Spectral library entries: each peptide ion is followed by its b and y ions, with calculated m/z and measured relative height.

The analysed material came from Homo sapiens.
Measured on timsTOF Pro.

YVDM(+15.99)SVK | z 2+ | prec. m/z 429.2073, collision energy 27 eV
"333.2133","490"(y3) "378.1660","747"(b3) "480.2487","415"(y4) "595.2756","999"(y5) "694.3440","381"(y6)

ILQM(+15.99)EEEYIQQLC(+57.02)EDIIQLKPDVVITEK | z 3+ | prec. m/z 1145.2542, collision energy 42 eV
"631.3120","820"(b5) "900.5037","575"(y8) "950.5084","669"(y16^2) "1007.0505","349"(y17^2) "1028.5986","839"(y9)
"1052.4604","999"(b8) "1071.0797","697"(y18^2) "1135.1090","735"(y19^2) "1141.6827","575"(y10) "1165.5446","924"(b9)
"1293.6031","217"(b10) "1373.6693","613"(b22^2) "1402.2253","434"(y23^2)

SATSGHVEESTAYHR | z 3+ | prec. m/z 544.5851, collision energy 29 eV
"312.1779","370"(y2) "475.2412","439"(y3) "541.2365","274"(b6) "546.2595","367"(y9^2) "546.2783","459"(y4)
"614.7889","326"(y10^2) "640.3049","294"(b7) "643.2996","431"(y11^2) "647.3260","314"(y5) "686.8157","407"(y12^2)
"734.3580","290"(y6) "737.3395","999"(y13^2) "769.3475","121"(b8) "772.8580","423"(y14^2) "863.4006","286"(y7)
"898.3901","161"(b9) "985.4221","214"(b10) "992.4432","443"(y8) "1091.5116","266"(y9) "1157.5070","298"(b12)